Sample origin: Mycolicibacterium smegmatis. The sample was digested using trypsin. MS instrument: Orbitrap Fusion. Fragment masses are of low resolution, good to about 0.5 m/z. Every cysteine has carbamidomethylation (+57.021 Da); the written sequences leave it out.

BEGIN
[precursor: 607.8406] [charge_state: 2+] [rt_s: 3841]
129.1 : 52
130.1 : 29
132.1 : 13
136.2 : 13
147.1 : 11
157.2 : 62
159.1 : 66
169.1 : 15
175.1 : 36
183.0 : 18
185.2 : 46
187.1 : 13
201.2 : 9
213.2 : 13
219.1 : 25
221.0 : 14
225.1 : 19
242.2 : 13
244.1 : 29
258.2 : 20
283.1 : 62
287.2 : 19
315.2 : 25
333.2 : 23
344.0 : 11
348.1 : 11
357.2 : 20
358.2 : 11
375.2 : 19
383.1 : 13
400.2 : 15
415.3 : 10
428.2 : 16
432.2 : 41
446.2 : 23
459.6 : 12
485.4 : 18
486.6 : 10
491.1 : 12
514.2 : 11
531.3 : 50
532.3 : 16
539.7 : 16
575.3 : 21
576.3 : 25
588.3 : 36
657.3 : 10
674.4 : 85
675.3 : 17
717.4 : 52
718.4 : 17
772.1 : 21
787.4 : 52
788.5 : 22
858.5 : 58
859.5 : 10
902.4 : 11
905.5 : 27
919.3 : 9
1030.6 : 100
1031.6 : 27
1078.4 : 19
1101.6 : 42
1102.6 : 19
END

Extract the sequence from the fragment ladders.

Charge 2+ and m/z 607.8406 put the neutral mass of the precursor at 1213.667 Da.

y-ion ladder, read starting at the C-terminus, from H2O plus a proton (19.018):
y1 175.1: +156.1 = R
y3 375.2: +200.1 = possibly A + E, or L/I + S, or T + V (order not shown)
y4 446.2: +71.0 = A
y5 575.3: +129.1 = E
y6 674.4: +99.1 = V
y7 787.4: +113.0 = L/I
y8 858.5: +71.1 = A
y10 1030.6: +172.1 = possibly A + T, or D + G (order not shown)
y11 1101.6: +71.0 = A
What remains between the final y ion and the whole peptide (MH+)? 113.1 = L/I

b series, N-terminal residue first, counted from a proton (1.007):
b2 185.2: +184.2 = possibly A + L/I, or P + S (order not shown)
b3 242.2: +57.0 = G
b4 357.2: +115.0 = D
b5 428.2: +71.0 = A

The steps fix LAGDALVEA<200.1>R, where a mass stands for residues that they leave open. Read L as L or I.

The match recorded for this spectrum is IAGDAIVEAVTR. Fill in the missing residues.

VT accounts for the 200.1 gap (calc. 200.116).
Peptide mass: 1213.667 Da (calculated).

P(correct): 99%
Identified fragments: {"157.2": "a2", "175.1": "y1", "185.2": "b2", "242.2": "b3", "258.2": "y2-H2O", "357.2": "b4", "375.2": "y3", "400.2": "a5", "428.2": "b5", "446.2": "y4", "575.3": "y5", "674.4": "y6", "675.3": "y6 isotope", "787.4": "y7", "788.5": "y7 isotope", "858.5": "y8", "859.5": "y8 isotope", "1030.6": "y10", "1031.6": "y10 isotope", "1101.6": "y11", "1102.6": "y11 isotope"}